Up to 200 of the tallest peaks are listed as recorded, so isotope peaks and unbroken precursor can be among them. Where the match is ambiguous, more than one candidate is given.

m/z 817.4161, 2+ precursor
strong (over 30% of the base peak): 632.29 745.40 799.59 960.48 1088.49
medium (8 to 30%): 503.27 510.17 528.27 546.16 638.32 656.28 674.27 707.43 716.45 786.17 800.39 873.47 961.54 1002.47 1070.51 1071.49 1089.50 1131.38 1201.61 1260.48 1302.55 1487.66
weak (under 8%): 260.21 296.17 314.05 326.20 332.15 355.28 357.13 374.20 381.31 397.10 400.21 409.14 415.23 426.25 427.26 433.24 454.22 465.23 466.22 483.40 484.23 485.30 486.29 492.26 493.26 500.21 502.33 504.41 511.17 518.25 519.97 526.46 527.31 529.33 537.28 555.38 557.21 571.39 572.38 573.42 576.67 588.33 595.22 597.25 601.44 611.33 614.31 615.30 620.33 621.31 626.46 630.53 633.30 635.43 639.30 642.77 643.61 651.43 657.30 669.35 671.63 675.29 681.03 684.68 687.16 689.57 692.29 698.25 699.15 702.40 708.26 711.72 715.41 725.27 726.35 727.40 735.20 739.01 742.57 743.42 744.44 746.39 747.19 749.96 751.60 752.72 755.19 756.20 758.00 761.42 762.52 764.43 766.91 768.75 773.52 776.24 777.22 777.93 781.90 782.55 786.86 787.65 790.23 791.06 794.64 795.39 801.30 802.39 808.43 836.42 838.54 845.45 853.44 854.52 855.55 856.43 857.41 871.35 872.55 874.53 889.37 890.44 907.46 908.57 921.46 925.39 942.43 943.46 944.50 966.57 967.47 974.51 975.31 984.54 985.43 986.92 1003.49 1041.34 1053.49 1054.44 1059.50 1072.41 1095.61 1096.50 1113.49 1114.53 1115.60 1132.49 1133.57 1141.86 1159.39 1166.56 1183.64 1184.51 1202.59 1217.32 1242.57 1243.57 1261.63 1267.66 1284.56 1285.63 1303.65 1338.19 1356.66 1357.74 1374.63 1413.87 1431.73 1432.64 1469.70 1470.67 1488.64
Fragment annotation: 374.20 -> y3 +NLK, 503.27 -> y4 +E, 632.29 -> y5 +E, 745.40 -> y6 +L, 873.47 -> y7 +Q, 960.48 -> y8 +S, 1088.49 -> y9 +Q, 1201.61 -> y10 +L, 1302.55 -> y11 +T, 1431.73 -> y12 +E, 716.45 -> y12++, 332.15 -> b3 +TTE, 433.24 -> b4 +T, 546.16 -> b5 +L, 674.27 -> b6 +Q, 761.42 -> b7 +S, 889.37 -> b8 +Q, 1002.47 -> b9 +L, 1131.38 -> b10 +E, 1260.48 -> b11 +E, 1374.63 -> b12 +N, 1487.66 -> b13 +L, 357.13 -> y3-NH3, 485.30 -> y4-H2O, 614.31 -> y5-H2O, 942.43 -> y8-H2O, 1070.51 -> y9-H2O, 1071.49 -> y9-NH3, 1285.63 -> y11-NH3, 707.43 -> y12-H2O++, 314.05 -> b3-H2O, 415.23 -> b4-H2O, 528.27 -> b5-H2O, 656.28 -> b6-H2O, 871.35 -> b8-H2O, 984.54 -> b9-H2O, 1113.49 -> b10-H2O, 1242.57 -> b11-H2O, 1469.70 -> b13-H2O, 1470.67 -> b13-NH3, 518.25 -> a5, 504.41 -> y4 M+1, 529.33 -> b5-H2O M+1, 633.30 -> y5 M+1, 675.29 -> b6 M+1, 746.39 -> y6 M+1, 762.52 -> b7 M+1, 872.55 -> b8-H2O M+1, 874.53 -> y7 M+1, 890.44 -> b8 M+1, 961.54 -> y8 M+1, 1003.49 -> b9 M+1, 1072.41 -> y9-NH3 M+1, 1089.50 -> y9 M+1, 1132.49 -> b10 M+1, 1202.59 -> y10 M+1, 1261.63 -> b11 M+1, 1303.65 -> y11 M+1, 1432.64 -> y12 M+1, 1488.64 -> b13 M+1
Putative peptide: TTETLQSQLEENLK
Chance of being right: 99%
Not ruled out: none found
Precursor mass error: -1.8 ppm; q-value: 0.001; Precursor neutral mass: 1632.818 Da; Order not fixed by the main ion series: none

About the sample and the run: Digestion of the proteins employed trypsin. The mass spectrometer used was LTQ Orbitrap Velos, with CID as the fragmentation method. The fragment scans are low resolution (about ±0.5 m/z).